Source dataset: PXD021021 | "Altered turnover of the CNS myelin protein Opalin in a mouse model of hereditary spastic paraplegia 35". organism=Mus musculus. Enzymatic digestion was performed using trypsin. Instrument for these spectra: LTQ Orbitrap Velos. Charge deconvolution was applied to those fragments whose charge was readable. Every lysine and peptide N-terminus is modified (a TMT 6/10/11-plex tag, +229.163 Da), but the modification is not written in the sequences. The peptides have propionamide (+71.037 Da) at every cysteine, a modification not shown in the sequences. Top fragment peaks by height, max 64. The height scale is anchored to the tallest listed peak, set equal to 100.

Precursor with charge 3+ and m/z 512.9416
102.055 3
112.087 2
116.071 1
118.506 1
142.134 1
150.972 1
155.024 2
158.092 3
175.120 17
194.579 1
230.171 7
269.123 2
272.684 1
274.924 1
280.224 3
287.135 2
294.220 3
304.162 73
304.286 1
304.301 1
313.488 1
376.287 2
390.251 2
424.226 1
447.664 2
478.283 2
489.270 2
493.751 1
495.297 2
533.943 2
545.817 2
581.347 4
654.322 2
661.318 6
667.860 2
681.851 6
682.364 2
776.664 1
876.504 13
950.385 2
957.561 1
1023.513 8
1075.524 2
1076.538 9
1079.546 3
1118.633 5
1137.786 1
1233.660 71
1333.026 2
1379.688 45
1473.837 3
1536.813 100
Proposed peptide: KCDLEDER - very strong
Theoretical neutral mass: 1535.8019 Da
Mass error: +0.7 ppm
Explained intensity: 73%
Bonds covered: 6 of 7
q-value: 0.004
Measured neutral mass: 1535.803 Da
Marked peaks:
102.06  imm E
112.09  imm R-NH3
158.09  y(1)-NH3
175.12  y(1)
230.17  whole tag
287.14  y(2)-NH3
294.22  b(1) 2+
304.16  y(2)
495.30  b(4) 2+
661.32  y(5)
681.85  b(7) 2+
876.50  b(3)
950.39  y(7)
1118.63  b(5)
1233.66  b(6)
1536.81  parent